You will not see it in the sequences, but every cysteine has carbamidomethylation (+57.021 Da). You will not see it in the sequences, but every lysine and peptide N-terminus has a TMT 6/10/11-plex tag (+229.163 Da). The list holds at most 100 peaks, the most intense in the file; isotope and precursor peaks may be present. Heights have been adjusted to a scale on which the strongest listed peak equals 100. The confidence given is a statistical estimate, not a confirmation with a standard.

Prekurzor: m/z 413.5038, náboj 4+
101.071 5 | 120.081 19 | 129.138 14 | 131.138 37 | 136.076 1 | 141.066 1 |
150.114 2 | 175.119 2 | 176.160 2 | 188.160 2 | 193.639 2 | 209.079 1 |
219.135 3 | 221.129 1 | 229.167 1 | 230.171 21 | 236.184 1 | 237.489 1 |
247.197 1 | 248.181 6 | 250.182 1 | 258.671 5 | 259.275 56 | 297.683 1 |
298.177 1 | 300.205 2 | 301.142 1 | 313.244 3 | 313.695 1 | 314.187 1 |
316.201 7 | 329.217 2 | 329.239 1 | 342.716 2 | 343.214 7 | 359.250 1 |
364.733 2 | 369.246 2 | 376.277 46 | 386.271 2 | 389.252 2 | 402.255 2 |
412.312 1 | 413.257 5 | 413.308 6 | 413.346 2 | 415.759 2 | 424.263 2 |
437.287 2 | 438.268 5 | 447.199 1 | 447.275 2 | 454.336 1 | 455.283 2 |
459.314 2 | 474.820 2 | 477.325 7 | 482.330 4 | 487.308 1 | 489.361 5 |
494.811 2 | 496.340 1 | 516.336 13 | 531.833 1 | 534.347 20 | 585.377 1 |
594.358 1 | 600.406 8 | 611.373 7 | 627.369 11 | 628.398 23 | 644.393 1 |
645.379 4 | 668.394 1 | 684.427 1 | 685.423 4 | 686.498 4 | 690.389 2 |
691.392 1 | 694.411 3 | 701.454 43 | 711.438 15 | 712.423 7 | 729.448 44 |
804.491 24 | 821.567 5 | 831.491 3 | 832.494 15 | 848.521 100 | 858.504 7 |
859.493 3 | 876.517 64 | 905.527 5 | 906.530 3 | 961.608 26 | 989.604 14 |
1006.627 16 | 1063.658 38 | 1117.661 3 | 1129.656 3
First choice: RLETFLQGTK
Match confidence: firm, 99%
Mods: only the fixed ones
Molecular formula: C69[13C]8H129N17[15N]2O20
Monoisotopic mass: 1649.9870 Da
Matched intensity: 66%
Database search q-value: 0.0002
Source protein: Putative aldehyde dehydrogenase DhaS (dhaS, O34660)
Species: Bacillus subtilis
Matched peaks: a5 = 848.521, b5 = 876.517, y1 = 376.277, b4 = 729.448, a4 = 701.454, tag reporter = 131.138, a6 = 961.608, b3 = 628.398, whole tag = 230.171, y3 = 534.347, imm F = 120.081, b4-H2O = 711.438, b6 = 989.604, tag reporter = 129.138, y3-H2O = 516.336, a3 = 600.406, b3-NH3 = 611.373, b5-H2O = 858.504, y2 = 477.325, b4-NH3 = 712.423, y6-NH3 = 905.527, y3-H2O 2+ = 258.671, imm Q = 101.071, b2-NH3 = 482.330, y4-NH3 = 645.379, y6-NH3 M+1 = 906.530, b5-NH3 = 859.493, b7 = 1117.661, b1 2+ = 193.639, y2-H2O = 459.314, b1 = 386.271, y4-H2O = 644.393, y1-NH3 = 359.250, b2 2+ = 250.182

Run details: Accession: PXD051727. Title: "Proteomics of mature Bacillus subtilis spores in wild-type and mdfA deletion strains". Sample organism: Bacillus subtilis PY79. Sample conditions: strain: PY79; material: mature spores; extract: high pH reversed-phase peptide fraction; fraction: 7. The digesting enzyme was trypsin. Note that the instrument was Orbitrap Fusion.